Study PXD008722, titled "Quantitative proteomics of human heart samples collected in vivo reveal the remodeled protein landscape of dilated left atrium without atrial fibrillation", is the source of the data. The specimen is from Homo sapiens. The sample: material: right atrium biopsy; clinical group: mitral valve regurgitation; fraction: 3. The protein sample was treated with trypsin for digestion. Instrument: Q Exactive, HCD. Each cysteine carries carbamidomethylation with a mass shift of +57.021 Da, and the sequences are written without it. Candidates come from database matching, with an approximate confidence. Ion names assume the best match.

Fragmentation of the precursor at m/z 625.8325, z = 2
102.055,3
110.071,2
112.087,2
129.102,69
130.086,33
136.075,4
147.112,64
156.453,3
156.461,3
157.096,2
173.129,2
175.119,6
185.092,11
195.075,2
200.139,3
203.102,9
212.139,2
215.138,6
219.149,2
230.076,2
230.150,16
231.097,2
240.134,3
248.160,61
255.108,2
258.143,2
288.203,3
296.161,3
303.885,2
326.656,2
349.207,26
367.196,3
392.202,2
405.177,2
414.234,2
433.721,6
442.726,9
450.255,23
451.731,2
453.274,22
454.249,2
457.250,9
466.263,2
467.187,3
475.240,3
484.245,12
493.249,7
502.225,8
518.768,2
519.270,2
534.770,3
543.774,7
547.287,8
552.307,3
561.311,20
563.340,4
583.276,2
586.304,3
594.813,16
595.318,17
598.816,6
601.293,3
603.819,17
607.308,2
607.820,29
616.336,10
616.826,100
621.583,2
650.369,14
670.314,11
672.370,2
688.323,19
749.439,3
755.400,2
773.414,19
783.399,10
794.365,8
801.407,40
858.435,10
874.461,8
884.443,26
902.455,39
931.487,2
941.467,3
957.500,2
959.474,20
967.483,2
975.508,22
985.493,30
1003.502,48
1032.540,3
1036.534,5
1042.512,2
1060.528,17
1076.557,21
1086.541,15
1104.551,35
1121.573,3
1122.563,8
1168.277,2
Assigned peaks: 102.055 (a1); 112.087 (Imm-R-NH3); 129.102 (y1-H2O); 130.086 (y1-NH3); 147.112 (y1); 203.102 (a2); 215.138 (internal IT); 230.150 (y2-H2O); 231.097 (b2); 248.160 (y2); 349.207 (y3); 392.202 (b7-H2O++); 442.726 (b8-H2O++); 450.255 (y4); 451.731 (b8++); 453.274 (y8++); 493.249 (b9-H2O++); 502.225 (b4); 543.774 (b10-H2O++); 552.307 (y10-H2O++); 561.311 (y10++); 563.340 (y5); 583.276 (b5-H2O); 601.293 (b5); 616.826 (precursor-H2O++); 650.369 (y6); 670.314 (b6-H2O); 688.323 (b6); 749.439 (y7); 773.414 (a7); 783.399 (b7-H2O); 801.407 (b7); 874.461 (a8); 884.443 (b8-H2O); 902.455 (b8); 975.508 (a9); 985.493 (b9-H2O); 1003.502 (b9); 1076.557 (a10); 1086.541 (b10-H2O); 1104.551 (b10)
Candidate sequences: {"ETDRVSITTTK": 0.99}
Chemical formula: C51H91N15O21; Matched intensity: 73%; Cleavages seen: 10 of 10; Order not fixed by the main ion series: none